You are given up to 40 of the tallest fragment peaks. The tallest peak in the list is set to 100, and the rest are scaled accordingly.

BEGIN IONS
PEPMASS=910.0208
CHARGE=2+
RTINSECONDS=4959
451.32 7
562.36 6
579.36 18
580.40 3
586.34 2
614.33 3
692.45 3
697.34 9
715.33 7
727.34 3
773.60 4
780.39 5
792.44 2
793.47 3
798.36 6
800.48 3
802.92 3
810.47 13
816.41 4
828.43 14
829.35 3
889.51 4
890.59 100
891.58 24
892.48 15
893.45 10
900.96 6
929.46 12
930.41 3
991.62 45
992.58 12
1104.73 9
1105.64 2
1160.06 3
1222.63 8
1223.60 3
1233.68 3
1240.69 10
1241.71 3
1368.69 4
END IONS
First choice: TILEEEITPTIQK[TMTpro]
Conf.: very high
Next best: none in contention
Molecular formula: C75[13C]7H140N16[15N]2O27 | Theoretical neutral mass: 1818.0311 Da | Precursor mass error: -2.2 ppm | Share of listed intensity explained: 83% | Source protein: Structural maintenance of chromosomes protein 2 (SMC2, O95347) | Location: 197-209 | Precursor neutral mass: 1818.027 Da | Order not shown by the fragments: T1-I2, L3-E5
Peak annotations: 890.59 -> y5, 991.62 -> y6, 891.58 -> y5 isotope, 579.36 -> y2, 828.43 -> b7, 810.47 -> b7-H2O, 929.46 -> b8, 992.58 -> y6 isotope, 1240.69 -> b11, 697.34 -> b6-H2O, 1104.73 -> y7, 1222.63 -> b11-H2O, 715.33 -> b6, 451.32 -> y1, 562.36 -> y2-NH3, 1368.69 -> b12, 1233.68 -> y8, 800.48 -> a7, 829.35 -> b7 isotope, 580.40 -> y2 isotope, 930.41 -> b8 isotope, 793.47 -> y4, 1241.71 -> b11 isotope, 802.92 -> y11++, 692.45 -> y3, 1223.60 -> b11-H2O isotope, 1105.64 -> y7 isotope, 586.34 -> b5

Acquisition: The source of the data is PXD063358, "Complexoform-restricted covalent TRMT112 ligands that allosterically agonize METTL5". The sample was obtained from Homo sapiens. Chemical proteomic (activity-based protein profiling) study of bicyclopyrrolidine acrylamide stereoprobes to find proteins they engage stereoselectively in human cancer cells, leading to a TRMT112 ligand that acts only in the METTL5 complex. These runs are fractions of one TMT multiplex from protein-directed ABPP in Ramos cells pretreated with non-alkyne competitors or DMSO and then with stereomatched alkyne probes. Experimental condition: strain: Ramos; material: cells; extract: streptavidin enrichment of probe-labelled proteins (protein-directed ABPP); method: TMT multiplex, MS3, Orbitrap; multiplexed conditions: DMSO or competitors FWG-1A, FWG-1B, FWG-2A, FWG-2B (50 µM, 3 h) followed by alkyne probes FWG-3A, FWG-3B, FWG-4A, FWG-4B (10 µM, 1 h); fraction: 04. Proteolysis: trypsin. Fragmentation | CID. Fragments were measured at unit resolution, so match them within 0.5 m/z.